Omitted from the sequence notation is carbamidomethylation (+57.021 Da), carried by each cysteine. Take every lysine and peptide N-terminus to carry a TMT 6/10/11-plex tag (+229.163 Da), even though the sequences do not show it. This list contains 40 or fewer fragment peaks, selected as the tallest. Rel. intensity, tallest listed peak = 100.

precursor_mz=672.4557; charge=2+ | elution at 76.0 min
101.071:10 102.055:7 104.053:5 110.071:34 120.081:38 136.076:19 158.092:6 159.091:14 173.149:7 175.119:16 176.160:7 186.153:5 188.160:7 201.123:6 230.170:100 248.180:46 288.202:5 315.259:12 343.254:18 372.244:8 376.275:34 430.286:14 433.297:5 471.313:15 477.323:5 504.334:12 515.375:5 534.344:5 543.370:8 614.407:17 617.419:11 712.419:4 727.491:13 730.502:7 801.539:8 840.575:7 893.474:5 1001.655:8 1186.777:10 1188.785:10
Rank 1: LSLALLQK, 0.90
Monoisotopic mass: 1342.8954 Da
Bond coverage: 7 of 7
Order taken from the database: none
What each peak is: imm. Q (101.071); cleaved tag (230.170); a1 (315.259); b1 (343.254); y1 (376.275); b2 (430.286); y2 (504.334); a3 (515.375); b3 (543.370); b4 (614.407); y3 (617.419); b5 (727.491); y4 (730.502); y5 (801.539); b6 (840.575); y7 (1001.655)

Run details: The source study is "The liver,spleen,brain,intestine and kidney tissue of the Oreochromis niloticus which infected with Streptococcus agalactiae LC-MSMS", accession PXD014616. The sample under study is from Oreochromis niloticus niloticus. Sample conditions: fraction: 10. The digesting enzyme was trypsin. MS/MS on Q Exactive, fragmentation by HCD.